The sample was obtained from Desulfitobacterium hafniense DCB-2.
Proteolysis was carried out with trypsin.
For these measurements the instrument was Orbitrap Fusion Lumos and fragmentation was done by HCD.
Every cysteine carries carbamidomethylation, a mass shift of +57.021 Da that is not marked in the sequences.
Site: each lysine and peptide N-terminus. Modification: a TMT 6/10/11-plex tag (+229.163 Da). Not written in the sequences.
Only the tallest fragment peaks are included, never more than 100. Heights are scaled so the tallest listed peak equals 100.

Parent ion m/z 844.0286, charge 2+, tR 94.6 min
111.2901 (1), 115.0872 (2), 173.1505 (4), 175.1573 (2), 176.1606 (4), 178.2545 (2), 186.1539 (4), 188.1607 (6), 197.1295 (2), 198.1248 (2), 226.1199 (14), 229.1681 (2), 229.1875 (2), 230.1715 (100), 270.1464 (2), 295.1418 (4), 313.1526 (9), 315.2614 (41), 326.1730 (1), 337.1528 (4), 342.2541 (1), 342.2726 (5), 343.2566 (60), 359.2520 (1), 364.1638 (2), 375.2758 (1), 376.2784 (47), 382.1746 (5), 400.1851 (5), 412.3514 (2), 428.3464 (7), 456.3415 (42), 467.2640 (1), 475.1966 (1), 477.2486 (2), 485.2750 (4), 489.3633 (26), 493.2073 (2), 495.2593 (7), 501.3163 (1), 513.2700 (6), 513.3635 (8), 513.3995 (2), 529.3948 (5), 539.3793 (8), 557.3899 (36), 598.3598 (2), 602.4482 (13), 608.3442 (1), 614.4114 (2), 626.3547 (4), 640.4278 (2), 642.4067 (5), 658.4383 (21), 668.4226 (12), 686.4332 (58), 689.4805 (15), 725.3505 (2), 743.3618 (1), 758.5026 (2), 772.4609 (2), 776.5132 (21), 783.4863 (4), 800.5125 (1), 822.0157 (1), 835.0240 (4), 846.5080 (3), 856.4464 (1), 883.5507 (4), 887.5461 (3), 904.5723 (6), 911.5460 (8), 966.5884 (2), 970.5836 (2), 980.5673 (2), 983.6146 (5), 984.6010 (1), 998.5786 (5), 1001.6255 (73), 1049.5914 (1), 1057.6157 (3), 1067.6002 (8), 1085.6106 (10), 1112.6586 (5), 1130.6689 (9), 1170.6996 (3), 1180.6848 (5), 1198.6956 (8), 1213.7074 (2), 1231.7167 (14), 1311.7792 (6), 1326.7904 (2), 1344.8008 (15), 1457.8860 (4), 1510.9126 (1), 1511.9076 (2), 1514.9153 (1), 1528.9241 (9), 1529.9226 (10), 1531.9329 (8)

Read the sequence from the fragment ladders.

The precursor at m/z 844.0286 with charge 2+ has a neutral mass of 1686.043 Da.

y ions read from the C-terminal end; the starting point is water plus a proton (19.018):
y1 376.2784: +357.2606 = K(+229.16)
y2 489.3633: +113.0849 = L/I
y3 602.4482: +113.0849 = L/I
y4 689.4805: +87.0323 = S
y5 776.5132: +87.0327 = S
y6 904.5723: +128.0591 = Q
y7 1001.6255: +97.0532 = P
y8 1130.6689: +129.0434 = E
y9 1231.7167: +101.0478 = T
y10 1344.8008: +113.0841 = L/I
From the last y ion up to MH+: 342.25 = L/I with the terminal +229.16

b ladder from the N-terminus, baseline proton = 1.007:
b1 343.2566: +342.2493 = L/I with the terminal +229.16
b2 456.3415: +113.0849 = L/I
b3 557.3899: +101.0484 = T
b4 686.4332: +129.0433 = E
b5 783.4863: +97.0531 = P
b6 911.5460: +128.0597 = Q
b7 998.5786: +87.0326 = S
b8 1085.6106: +87.0320 = S
b9 1198.6956: +113.0850 = L/I
b10 1311.7792: +113.0836 = L/I
The whole peptide (MH+ - H2O) lies 357.26 above the last b ion, matching K(+229.16)

The spectrum is assigned to ILTEPQSSLIK, calculated mass 1686.033 Da. The masses do not tell L from I, so that choice is not read from the ladders.

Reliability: confident, 99%
Fragment assignments:
198.1248,int(PQ-CO)
226.1199,int(PQ)
230.1715,tag ion
295.1418,int(PQS-H2O)
313.1526,int(PQS)
315.2614,a1
343.2566,b1
359.2520,y1-NH3
376.2784,y1
400.1851,int(PQSS)
428.3464,a2
456.3415,b2
489.3633,y2
501.3163,y7^2+
513.2700,int(PQSSL)
529.3948,a3
539.3793,b3-H2O
557.3899,b3
602.4482,y3
626.3547,int(PQSSLI)
658.4383,a4
668.4226,b4-H2O
686.4332,b4
689.4805,y4
758.5026,y5-H2O
776.5132,y5
783.4863,b5
835.0240,p-H2O^2+
883.5507,a6
887.5461,y6-NH3
904.5723,y6
911.5460,b6
970.5836,a7
980.5673,b7-H2O
983.6146,y7-H2O
984.6010,y7-NH3
998.5786,b7
1001.6255,y7
1057.6157,a8
1067.6002,b8-H2O
1085.6106,b8
1112.6586,y8-H2O
1130.6689,y8
1170.6996,a9
1180.6848,b9-H2O
1198.6956,b9
1213.7074,y9-H2O
1231.7167,y9
1311.7792,b10
1326.7904,y10-H2O
1344.8008,y10